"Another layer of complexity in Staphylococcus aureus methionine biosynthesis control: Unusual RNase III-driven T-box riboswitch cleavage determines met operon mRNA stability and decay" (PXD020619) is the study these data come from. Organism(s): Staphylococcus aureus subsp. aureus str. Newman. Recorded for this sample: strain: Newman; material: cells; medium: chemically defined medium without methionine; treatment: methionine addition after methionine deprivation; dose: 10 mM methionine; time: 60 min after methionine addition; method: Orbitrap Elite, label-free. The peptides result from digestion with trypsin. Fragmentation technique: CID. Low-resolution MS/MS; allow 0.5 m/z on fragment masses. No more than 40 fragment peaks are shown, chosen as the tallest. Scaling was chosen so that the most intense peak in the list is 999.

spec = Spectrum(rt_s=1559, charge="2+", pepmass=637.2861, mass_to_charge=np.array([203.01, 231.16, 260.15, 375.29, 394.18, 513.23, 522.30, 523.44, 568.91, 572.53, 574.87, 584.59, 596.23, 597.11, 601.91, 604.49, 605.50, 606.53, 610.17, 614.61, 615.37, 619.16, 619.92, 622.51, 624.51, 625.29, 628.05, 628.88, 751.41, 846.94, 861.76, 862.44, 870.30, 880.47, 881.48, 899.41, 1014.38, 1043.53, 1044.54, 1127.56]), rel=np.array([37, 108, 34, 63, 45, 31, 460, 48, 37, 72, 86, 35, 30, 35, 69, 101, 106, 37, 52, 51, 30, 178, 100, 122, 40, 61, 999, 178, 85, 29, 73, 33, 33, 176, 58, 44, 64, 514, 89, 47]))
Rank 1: TEYEM[+15.9949]TQDLK - confident
Calculated monoisotopic mass: 1272.5544 Da
Precursor mass error: +2.6 ppm
Share of listed intensity explained: 64%
Bonds covered: 7 of 9
Organism: Staphylococcus aureus
Order not fixed by the main ion series: T1-E2, T6-Q7
Peaks accounted for: 231.16 is b(2), 260.15 is y(2), 375.29 is y(3), 394.18 is b(3), 522.30 is y(8)(2+), 604.49 is y(5), 628.05 is p-H2O(2+), 751.41 is y(6), 862.44 is y(7)-H2O, 880.47 is y(7), 899.41 is b(7), 1014.38 is b(8), 1043.53 is y(8), 1044.54 is y(8) iso1, 1127.56 is b(9)